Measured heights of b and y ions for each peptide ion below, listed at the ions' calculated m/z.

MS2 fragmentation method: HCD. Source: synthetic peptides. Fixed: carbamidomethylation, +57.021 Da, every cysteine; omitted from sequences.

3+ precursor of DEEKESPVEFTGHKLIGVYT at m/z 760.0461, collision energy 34
120.066 / 38 y1
245.077 / 54 b2
283.129 / 100 y2
359.648 / 2 b6(2+)
374.119 / 23 b3
408.175 / 15 b7(2+)
457.709 / 2 b8(2+)
465.774 / 1 y8(2+)
502.214 / 8 b4
522.230 / 4 b9(2+)
544.809 / 2 y10(2+)
552.303 / 1 y5
618.343 / 2 y11(2+)
631.257 / 28 b5
646.288 / 1 b11(2+)
718.289 / 51 b6
743.328 / 5 b13(2+)
793.482 / 3 y7
815.342 / 3 b7
863.918 / 9 b15(2+)
914.410 / 12 b8
920.460 / 3 b16(2+)
930.541 / 2 y8
948.971 / 9 b17(2+)
987.562 / 3 y9
998.505 / 13 b18(2+)
1043.453 / 13 b9
1088.610 / 3 y10
1190.521 / 3 b10

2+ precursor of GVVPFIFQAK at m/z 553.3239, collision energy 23
147.113 / 1 y1
157.097 / 11 b2
218.150 / 1 y2
256.166 / 18 b3
346.208 / 1 y3
353.218 / 1 b4
377.218 / 1 y6(2+)
425.745 / 100 y7(2+)
475.279 / 22 y8(2+)
493.277 / 3 y4
500.287 / 1 b5
606.361 / 4 y5
613.371 / 1 b6
753.429 / 4 y6
760.439 / 1 b7
850.482 / 80 y7
949.551 / 4 y8

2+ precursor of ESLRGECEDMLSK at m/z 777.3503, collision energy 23
147.113 / 33 y1
234.145 / 100 y2
347.229 / 27 y3
478.269 / 81 y4
486.267 / 9 b4
538.719 / 13 b9(2+)
593.296 / 9 y5
604.240 / 11 b10(2+)
660.782 / 11 b11(2+)
672.331 / 8 b6
704.298 / 10 b12(2+)
712.829 / 30 y12(2+)
882.370 / 9 y7
961.404 / 9 b8
1068.434 / 8 y9
1076.431 / 94 b9
1207.472 / 46 b10
1320.556 / 69 b11
1407.588 / 34 b12

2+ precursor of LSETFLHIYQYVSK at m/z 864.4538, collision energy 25
147.113 / 100 y1
201.123 / 6 b2
234.145 / 67 y2
330.166 / 5 b3
333.213 / 19 y3
431.214 / 8 b4
496.277 / 19 y4
519.274 / 5 y8(2+)
575.816 / 5 y9(2+)
578.282 / 15 b5
616.819 / 10 b10(2+)
624.335 / 13 y5
649.351 / 3 y10(2+)
691.366 / 15 b6
698.351 / 9 b11(2+)
699.874 / 39 y11(2+)
747.885 / 6 b12(2+)
764.396 / 29 y12(2+)
787.398 / 44 y6
807.912 / 21 y13(2+)
828.425 / 32 b7
900.483 / 35 y7
941.509 / 34 b8
1037.542 / 76 y8
1104.572 / 9 b9
1150.625 / 29 y9
1232.631 / 19 b10
1297.694 / 12 y10
1395.694 / 25 b11
1398.742 / 6 y11
1494.763 / 31 b12